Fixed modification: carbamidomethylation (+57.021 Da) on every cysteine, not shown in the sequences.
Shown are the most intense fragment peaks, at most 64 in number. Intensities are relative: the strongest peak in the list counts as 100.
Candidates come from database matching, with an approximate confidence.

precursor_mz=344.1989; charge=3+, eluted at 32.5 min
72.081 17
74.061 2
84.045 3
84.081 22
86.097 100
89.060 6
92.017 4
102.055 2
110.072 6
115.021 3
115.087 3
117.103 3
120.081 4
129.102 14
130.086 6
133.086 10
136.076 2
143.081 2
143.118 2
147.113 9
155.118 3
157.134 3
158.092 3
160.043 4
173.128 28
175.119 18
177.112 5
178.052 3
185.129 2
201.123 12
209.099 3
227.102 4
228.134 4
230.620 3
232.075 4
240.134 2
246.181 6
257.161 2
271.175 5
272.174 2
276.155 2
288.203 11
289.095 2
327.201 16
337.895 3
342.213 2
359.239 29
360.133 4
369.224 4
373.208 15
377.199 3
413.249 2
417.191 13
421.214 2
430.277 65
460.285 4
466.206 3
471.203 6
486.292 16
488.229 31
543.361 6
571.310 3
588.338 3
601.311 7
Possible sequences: {"KQCALAALR": 0.99}
Modified residues: only the fixed ones; Calculated monoisotopic mass: 1029.5753 Da; Mass error: -0.4 ppm; Intensity explained: 63%; Order not shown by the fragments: K1-Q2
Fragment annotation: 86.097: Imm-L/I | 430.277: y4 | 488.229: b4 | 359.239: y3 | 84.081: Imm-K-NH3 | 175.119: y1 | 327.201: ALAA internal | 417.191: b3 | 288.203: y2 | 601.311: b5 | 471.203: b4-NH3 | 543.361: y5 | 271.175: y2-NH3 | 360.133: QCA internal | 120.081: b2-H2O++ | 232.075: CA internal | 209.099: b3++ | 157.134: AL-CO internal | 115.087: AA-CO internal | 84.045: Imm-Q-NH3 | 158.092: y1-NH3 | 143.081: AA internal | 413.249: y4-NH3 | 240.134: b2-NH3 | 257.161: b2 | 342.213: y3-NH3 | 289.095: QC internal | 185.129: AL internal

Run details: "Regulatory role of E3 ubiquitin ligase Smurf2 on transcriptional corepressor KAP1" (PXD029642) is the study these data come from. Species: Homo sapiens. Experimental condition: strain: HEK293T; material: cells; genotype: FLAG-KAP1 overexpression. Protein cleavage by trypsin. How were the spectra acquired? On Q Exactive, using HCD.